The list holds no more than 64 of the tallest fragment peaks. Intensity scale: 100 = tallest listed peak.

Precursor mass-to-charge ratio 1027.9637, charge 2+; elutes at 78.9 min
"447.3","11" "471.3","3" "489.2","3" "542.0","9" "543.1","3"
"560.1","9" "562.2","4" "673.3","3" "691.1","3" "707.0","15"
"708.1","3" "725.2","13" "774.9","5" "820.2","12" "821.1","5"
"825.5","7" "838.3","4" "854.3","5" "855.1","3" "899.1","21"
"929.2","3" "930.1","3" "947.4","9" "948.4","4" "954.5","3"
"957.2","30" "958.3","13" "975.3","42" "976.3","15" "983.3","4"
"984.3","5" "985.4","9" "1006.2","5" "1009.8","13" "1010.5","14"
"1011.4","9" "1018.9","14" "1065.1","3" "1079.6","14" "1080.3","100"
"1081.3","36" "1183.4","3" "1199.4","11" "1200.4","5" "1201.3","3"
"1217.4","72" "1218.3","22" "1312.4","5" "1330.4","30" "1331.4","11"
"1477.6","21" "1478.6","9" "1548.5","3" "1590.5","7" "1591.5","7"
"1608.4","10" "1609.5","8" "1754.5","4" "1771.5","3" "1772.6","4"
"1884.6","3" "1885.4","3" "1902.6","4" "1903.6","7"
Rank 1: EEFTAFLHPEEYDYMK(+6.02)
Match probability: 99%
Elemental formula: C89[13C]6H129N19O30S; Precursor error: +2.6 ppm; Cleavages seen: 12 of 15; Protein's organism: Mus musculus; Precursor neutral mass: 2053.913 Da; Order taken from the database: F3-T4, E11-Y12
Peak labels: 447.3 is y3 | 489.2 is b4-H2O | 560.1 is b5-H2O | 562.2 is y4 | 707.0 is b6-H2O or y5-H2O | 725.2 is b6 or y5 | 774.9 is y12^2+ | 820.2 is b7-H2O | 821.1 is b7-H2O 13C | 838.3 is b7 | 854.3 is y6 | 855.1 is y6 13C | 899.1 is y14^2+ | 947.4 is a8 | 957.2 is b8-H2O | 958.3 is b8-H2O 13C | 975.3 is b8 | 976.3 is b8 13C | 983.3 is y7 | 1018.9 is prec-H2O^2+ | 1080.3 is y8 | 1081.3 is y8 13C | 1183.4 is b10-H2O | 1199.4 is y9-H2O | 1217.4 is y9 | 1218.3 is y9 13C | 1330.4 is y10 | 1331.4 is y10 13C | 1477.6 is y11 | 1478.6 is y11 13C | 1548.5 is y12 | 1590.5 is b13-H2O | 1591.5 is b13-H2O 13C | 1771.5 is b14 | 1884.6 is b15-H2O | 1885.4 is b15-H2O 13C | 1902.6 is b15

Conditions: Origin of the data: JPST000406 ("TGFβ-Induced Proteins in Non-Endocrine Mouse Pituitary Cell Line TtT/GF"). This sample is of Mus musculus origin. Conditions of this sample: strain: TtT/GF; material: cultured cells; silac mix: vehicle (light) and TGFβ (heavy); fraction: fraction 2. Enzyme used for proteolysis: trypsin. Instrument used: LTQ Orbitrap. Low-resolution MS/MS; allow 0.5 m/z on fragment masses.